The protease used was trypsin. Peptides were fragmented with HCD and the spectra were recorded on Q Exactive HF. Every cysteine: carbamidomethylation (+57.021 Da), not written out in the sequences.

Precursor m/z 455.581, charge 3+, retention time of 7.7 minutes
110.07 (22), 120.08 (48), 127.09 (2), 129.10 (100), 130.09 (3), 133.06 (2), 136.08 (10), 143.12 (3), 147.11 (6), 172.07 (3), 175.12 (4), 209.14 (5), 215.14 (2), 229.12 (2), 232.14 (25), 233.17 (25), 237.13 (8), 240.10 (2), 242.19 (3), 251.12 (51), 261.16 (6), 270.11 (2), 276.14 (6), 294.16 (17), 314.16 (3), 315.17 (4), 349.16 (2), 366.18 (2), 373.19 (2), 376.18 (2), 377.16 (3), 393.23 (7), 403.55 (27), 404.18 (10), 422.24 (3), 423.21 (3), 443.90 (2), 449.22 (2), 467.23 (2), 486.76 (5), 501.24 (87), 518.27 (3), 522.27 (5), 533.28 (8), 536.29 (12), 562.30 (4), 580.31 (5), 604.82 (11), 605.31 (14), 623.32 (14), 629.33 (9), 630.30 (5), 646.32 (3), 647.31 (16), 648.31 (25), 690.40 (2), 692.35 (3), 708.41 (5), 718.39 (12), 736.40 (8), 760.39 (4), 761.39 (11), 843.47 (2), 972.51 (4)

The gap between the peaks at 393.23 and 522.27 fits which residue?
With a residue mass of 129.04, glutamate (E) matches the gap of 129.04.

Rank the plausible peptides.
GVHVETLKPGDGR (0.99)

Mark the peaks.
110.07,imm. H
129.10,a2
175.12,y1
209.14,internal VH-CO
215.14,internal TL
229.12,internal VE
232.14,y2
237.13,internal VH
242.19,internal LK
251.12,y5++
270.11,internal PGD
276.14,b3-H2O
294.16,b3
315.17,y6++
366.18,internal HVE
393.23,b4
403.55,y11+++
422.24,y8++
467.23,internal HVET
486.76,y9++
501.24,y5
522.27,b5
536.29,y10++
604.82,y11++
623.32,b6
629.33,y6
708.41,a7
718.39,b7-H2O
736.40,b7
843.47,y8
972.51,y9